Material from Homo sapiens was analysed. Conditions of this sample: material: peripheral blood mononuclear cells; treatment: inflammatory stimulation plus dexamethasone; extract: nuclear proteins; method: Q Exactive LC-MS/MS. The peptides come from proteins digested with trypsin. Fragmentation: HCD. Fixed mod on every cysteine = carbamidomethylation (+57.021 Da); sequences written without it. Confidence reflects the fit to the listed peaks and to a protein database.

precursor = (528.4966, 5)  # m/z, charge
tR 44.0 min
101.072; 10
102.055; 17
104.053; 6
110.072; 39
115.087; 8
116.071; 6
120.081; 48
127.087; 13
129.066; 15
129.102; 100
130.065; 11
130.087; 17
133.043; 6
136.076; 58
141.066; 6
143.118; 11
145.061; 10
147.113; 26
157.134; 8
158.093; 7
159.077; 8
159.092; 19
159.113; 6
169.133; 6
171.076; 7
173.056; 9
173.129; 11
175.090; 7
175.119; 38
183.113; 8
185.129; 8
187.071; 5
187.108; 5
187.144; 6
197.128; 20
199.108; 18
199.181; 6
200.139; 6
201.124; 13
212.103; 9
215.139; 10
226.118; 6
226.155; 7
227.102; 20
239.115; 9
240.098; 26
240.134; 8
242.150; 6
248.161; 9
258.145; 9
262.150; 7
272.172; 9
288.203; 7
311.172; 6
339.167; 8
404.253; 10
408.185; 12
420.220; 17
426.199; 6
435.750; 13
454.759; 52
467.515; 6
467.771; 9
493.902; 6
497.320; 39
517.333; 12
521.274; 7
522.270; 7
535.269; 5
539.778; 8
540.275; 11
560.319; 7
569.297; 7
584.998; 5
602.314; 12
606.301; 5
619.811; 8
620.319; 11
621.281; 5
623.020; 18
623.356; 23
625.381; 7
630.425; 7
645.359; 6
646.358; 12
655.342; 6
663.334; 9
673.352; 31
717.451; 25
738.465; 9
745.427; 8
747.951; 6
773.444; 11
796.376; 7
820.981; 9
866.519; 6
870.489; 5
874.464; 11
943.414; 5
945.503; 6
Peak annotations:
120.081 imm. F
497.320 y4
175.119 y1
673.352 b7
623.356 y15 3+ isotope
623.020 y15 3+
102.055 imm. E
602.314 b6
101.072 imm. Q
272.172 y2
820.981 y13 2+
738.465 y6
625.381 y5
158.093 y1-NH3
655.342 b7-H2O
645.359 a7
866.519 y7
Shortlist:
- KVESTGAVPEFKEEKLQLQPKPR | highly likely, 90%
PTMs: none
Precursor mass error: -0.9 ppm
Cleavages seen: 10 of 22
Protein: Hydroxysteroid dehydrogenase-like protein 2 (HSDL2, Q6YN16)
Taxon: Homo sapiens
Observed mass: 2637.447 Da
Order taken from the database: K1-G6, P9-E10, F11-L16, P20-K21